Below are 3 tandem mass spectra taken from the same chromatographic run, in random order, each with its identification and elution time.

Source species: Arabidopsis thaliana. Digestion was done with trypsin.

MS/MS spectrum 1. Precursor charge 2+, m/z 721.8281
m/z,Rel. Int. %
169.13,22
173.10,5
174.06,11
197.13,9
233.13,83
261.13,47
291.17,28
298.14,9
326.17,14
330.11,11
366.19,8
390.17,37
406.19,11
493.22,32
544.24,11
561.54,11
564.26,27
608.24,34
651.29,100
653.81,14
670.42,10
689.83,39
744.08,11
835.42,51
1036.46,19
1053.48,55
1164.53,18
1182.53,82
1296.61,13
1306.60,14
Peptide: M(ox)LEW(diox)LASASDGSK
Certainty: 0.90
Ions assigned:
291.17  y3
406.19  y4
493.22  y5
564.26  y6
651.29  y7
835.42  y9
1053.48  y10
1182.53  y11
261.13  b2
390.17  b3
608.24  b4
1036.46  y10-NH3
1164.53  y11-H2O
197.13  b2-CH4SO
326.17  b3-CH4SO
233.13  a2
689.83  precursor-CH4SO++
Eluted at 31.5 min

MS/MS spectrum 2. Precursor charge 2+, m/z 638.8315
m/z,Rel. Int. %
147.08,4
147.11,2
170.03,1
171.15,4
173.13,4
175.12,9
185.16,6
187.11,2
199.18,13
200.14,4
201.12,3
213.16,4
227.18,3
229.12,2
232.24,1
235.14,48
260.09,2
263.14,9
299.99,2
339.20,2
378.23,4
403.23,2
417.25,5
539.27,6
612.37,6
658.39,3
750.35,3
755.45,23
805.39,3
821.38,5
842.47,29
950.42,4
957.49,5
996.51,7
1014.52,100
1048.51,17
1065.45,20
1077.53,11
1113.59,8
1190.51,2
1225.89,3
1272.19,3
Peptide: YVGDSPLQLER
Certainty: 0.99
Ions assigned:
175.12  y1
417.25  y3
658.39  y5
755.45  y6
378.23  y6++
842.47  y7
957.49  y8
1014.52  y9
1113.59  y10
263.14  b2
996.51  y9-H2O
235.14  a2
260.09  internal GDS
339.20  internal PLQ
Eluted at 32.1 min

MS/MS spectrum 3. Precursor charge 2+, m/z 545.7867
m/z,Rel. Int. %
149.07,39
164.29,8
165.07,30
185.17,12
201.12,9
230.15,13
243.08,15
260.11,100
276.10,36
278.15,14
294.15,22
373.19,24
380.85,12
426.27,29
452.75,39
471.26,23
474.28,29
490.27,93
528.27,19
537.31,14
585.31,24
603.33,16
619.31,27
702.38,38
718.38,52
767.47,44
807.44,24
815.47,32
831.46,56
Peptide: MQIVEPVM(ox)K
Certainty: 0.95
Ions assigned:
294.15  y2
490.27  y4
619.31  y5
718.38  y6
831.46  y7
260.11  b2
373.19  b3
230.15  y2-CH4SO
426.27  y4-CH4SO
767.47  y7-CH4SO
471.26  y8-H2O++
243.08  b2-NH3
Eluted at 28.3 min